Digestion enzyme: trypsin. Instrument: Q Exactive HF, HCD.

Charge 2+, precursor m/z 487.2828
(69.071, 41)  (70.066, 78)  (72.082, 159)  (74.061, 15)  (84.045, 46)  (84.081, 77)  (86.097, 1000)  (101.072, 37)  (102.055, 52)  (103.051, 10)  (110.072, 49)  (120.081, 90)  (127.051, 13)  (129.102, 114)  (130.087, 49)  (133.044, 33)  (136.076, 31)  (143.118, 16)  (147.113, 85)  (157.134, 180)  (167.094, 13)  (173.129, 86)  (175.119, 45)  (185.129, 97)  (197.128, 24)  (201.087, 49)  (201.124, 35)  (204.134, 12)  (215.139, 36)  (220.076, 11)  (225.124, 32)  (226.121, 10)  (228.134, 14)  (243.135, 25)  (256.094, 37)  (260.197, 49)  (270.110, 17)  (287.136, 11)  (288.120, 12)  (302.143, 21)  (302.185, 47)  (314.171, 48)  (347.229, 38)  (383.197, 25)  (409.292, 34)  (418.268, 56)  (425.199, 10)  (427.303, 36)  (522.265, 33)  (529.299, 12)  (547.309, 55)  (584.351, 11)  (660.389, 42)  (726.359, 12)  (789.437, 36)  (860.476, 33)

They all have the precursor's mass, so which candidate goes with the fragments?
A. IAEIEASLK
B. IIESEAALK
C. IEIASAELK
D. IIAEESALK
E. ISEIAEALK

The answer is A.

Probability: 0.99
Peak annotations:
84.045: Imm-E-18
84.081: Imm-K-17
86.097: Imm-L/I
102.055: Imm-E
129.102: y1-18
130.087: y1-17
147.113: y1
157.134: a2
185.129: b2
201.087: int(AE)
201.124: y4-17(2+)
215.139: int(EI-28)
225.124: int(EI-18)
243.135: int(EI)
260.197: y2
270.110: int(EAS-18)
288.120: int(EAS)
314.171: b3
347.229: y3
418.268: y4
529.299: y5-18
547.309: y5
660.389: y6
789.437: y7
860.476: y8